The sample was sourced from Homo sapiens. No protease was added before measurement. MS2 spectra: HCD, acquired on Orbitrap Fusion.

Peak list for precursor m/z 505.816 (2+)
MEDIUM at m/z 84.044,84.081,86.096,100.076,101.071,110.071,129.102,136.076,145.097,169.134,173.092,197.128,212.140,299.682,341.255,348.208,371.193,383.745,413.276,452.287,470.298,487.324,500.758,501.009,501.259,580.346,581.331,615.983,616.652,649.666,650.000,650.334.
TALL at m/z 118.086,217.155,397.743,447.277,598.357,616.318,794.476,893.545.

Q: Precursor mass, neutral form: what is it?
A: By the relation M = (m/z − 1.00728) × 2, M is 1009.617 Da.

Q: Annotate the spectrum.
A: 118.086 y1, 217.155 y2, 413.276 y4, 341.255 b3, 470.298 b4, 598.357 b5, 299.682 b5++, 348.208 b6++, 794.476 b7, 397.743 b7++, 893.545 b8, 447.277 b8++, 100.076 y1-H2O, 452.287 b4-H2O, 580.346 b5-H2O, 581.331 b5-NH3, 169.134 PV-CO internal, 197.128 PV internal, 371.193 LEQ internal, 84.044 imm. E-H2O, 84.081 imm. K-NH3, 86.096 imm. L/I, 101.071 imm. Q

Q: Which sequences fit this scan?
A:
#1 KVLEQPVVV: 0.99

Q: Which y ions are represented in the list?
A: y1, y2 and y4.

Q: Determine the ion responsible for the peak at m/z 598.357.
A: Ion b5 is the peak at m/z 598.357: the first 5 residues (KVLEQ), charge 1+.

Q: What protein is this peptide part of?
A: Large ribosomal subunit protein mL37 (MRPL37, Q9BZE1), residues 334 to 342.